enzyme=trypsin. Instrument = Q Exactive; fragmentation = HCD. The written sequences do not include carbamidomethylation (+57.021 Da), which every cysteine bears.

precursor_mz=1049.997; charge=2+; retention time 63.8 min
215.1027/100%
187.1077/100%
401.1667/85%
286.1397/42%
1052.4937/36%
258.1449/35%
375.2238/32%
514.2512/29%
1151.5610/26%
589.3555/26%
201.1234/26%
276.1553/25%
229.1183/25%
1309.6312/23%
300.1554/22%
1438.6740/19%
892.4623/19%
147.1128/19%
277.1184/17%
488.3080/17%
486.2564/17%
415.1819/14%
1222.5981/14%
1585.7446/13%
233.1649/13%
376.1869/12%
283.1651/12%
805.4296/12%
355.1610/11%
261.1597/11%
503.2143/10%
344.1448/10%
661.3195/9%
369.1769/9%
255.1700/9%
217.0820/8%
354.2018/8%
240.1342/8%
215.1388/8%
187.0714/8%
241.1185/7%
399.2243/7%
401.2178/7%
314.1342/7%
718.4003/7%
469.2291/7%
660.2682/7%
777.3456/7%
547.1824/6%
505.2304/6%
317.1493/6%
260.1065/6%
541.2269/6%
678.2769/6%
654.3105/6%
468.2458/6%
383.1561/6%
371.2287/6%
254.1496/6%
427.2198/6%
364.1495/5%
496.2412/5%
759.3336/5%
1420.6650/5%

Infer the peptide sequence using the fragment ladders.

Given a precursor m/z of 1049.997 and a charge of 2+, the neutral mass equals 2097.979 Da.

y-ion series, C-terminus onward, starting at 19.018 (water plus a proton):
y1 147.1128: +128.0950 = K
y2 276.1553: +129.0425 = E
y3 375.2238: +99.0685 = V
y4 488.3080: +113.0842 = L/I
y5 589.3555: +101.0475 = T
y6 718.4003: +129.0448 = E
y7 805.4296: +87.0293 = S
y8 892.4623: +87.0327 = S
y9 1052.4937: +160.0314 = C(+57.02)
y10 1151.5610: +99.0673 = V
y11 1222.5981: +71.0371 = A
y12 1309.6312: +87.0331 = S
y13 1438.6740: +129.0428 = a mass that would fit E
y14 1585.7446: +147.0706 = F
Subtract the last y ion from the whole peptide (MH+): 513.24 = residues not identified by this step

b ions read from the N-terminal end; the starting point is a proton (1.007):
b2 215.1027: +214.0954 = perhaps D + V (order unknown)
b3 286.1397: +71.0370 = A
b4 401.1667: +115.0270 = D
b5 514.2512: +113.0845 = L/I
b6 661.3195: +147.0683 = F

What the steps support is [214.0954 Da]ADLF[129.0428 Da]SAVCSSETLVEK; they leave the rest open. Read L as L or I.

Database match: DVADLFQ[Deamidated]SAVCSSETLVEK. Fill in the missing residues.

Gap 214.0954 -> DV (214.095)
Gap 129.0428 -> Q[Deamidated] (129.043)
The peptide's calculated mass is 2097.978 Da.

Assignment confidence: very strong
Peak annotations:
m/z 147.1128: y1
m/z 187.0714: internal-AD
m/z 187.1077: a2
m/z 201.1234: internal-DL-CO
m/z 215.1027: b2
m/z 215.1388: internal-TL
m/z 217.0820: internal-Q[Deamidated]S
m/z 229.1183: internal-DL
m/z 233.1649: internal-LF-CO
m/z 258.1449: a3
m/z 260.1065: internal-VC
m/z 261.1597: internal-LF
m/z 276.1553: y2
m/z 277.1184: internal-FQ[Deamidated]
m/z 286.1397: b3
m/z 300.1554: internal-ADL
m/z 364.1495: internal-FQ[Deamidated]S
m/z 375.2238: y3
m/z 376.1869: internal-DLF
m/z 383.1561: b4-H2O
m/z 399.2243: internal-VADL
m/z 401.1667: b4
m/z 486.2564: a5
m/z 488.3080: y4
m/z 496.2412: b5-H2O
m/z 505.2304: internal-DLFQ[Deamidated]
m/z 514.2512: b5
m/z 589.3555: y5
m/z 661.3195: b6
m/z 718.4003: y6
m/z 805.4296: y7
m/z 892.4623: y8
m/z 1052.4937: y9
m/z 1151.5610: y10
m/z 1222.5981: y11
m/z 1309.6312: y12
m/z 1420.6650: y13-H2O
m/z 1438.6740: y13
m/z 1585.7446: y14